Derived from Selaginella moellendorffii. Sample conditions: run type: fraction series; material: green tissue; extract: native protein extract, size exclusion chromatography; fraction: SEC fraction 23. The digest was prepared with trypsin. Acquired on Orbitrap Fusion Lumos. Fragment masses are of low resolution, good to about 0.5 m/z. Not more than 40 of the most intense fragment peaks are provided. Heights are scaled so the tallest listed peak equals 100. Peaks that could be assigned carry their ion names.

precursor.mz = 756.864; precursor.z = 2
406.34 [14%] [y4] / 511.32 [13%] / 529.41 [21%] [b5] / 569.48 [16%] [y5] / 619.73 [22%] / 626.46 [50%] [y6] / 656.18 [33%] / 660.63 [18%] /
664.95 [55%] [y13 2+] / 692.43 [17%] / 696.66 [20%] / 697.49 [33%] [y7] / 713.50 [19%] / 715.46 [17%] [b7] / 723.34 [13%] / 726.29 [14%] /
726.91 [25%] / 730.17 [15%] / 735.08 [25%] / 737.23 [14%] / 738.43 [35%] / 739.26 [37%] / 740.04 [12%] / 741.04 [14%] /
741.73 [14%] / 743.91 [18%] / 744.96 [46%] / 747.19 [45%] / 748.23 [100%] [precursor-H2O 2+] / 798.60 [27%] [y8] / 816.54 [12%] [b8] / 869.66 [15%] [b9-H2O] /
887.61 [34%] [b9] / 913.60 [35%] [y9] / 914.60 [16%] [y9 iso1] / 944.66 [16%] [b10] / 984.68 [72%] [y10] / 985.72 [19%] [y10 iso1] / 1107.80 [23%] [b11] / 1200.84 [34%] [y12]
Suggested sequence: ALQSEADTAGYTASK (confident)
Modified residues: none | Calculated mass: 1511.7104 Da | Intensity explained: 57% | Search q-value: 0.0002 | Source protein: Oxidoreductase (SELMODRAFT_93941, D8RHJ3) | Residues: 16-30 | Taxon: Selaginella moellendorffii | Observed mass: 1511.713 Da